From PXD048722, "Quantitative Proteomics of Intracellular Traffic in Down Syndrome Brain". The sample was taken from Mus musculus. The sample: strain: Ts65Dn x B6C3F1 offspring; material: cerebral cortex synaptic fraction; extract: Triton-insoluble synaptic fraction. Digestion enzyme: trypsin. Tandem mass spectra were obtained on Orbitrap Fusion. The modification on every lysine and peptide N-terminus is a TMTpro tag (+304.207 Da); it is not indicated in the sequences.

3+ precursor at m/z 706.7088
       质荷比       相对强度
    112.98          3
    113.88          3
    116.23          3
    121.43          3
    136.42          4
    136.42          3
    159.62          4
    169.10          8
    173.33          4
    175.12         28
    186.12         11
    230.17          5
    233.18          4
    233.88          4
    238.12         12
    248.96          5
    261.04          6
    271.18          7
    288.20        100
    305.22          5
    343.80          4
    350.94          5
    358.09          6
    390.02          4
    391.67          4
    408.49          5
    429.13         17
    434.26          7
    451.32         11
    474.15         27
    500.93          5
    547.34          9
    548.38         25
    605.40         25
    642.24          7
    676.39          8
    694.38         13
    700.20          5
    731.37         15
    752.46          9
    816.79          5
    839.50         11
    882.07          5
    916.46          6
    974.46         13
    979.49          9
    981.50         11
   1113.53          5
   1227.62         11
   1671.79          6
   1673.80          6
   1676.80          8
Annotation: 175.12 y1 +R, 288.20 y2 +L, 731.37 y6, 974.46 y9 +GAD, 434.26 b1 +E, 547.34 b2 +L, 676.39 b3 +E, 694.38 b10^2+, 271.18 y2-17, 1113.53 y10-17, 305.22 intact tag
First choice: ELEQAIRGADAQEDLR (90%)
Chemical formula: C82[13C]7H149N25[15N]2O32
Theoretical neutral mass: 2117.1038 Da
Explained intensity: 40%
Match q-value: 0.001
Source protein: Protein kinase C and casein kinase substrate in neurons protein 1 (Pacsin1, Q61644)
Organism: Mus musculus
Observed mass: 2117.105 Da
Residues the ladder does not order: Q4-R7, G8-D10, A11-D14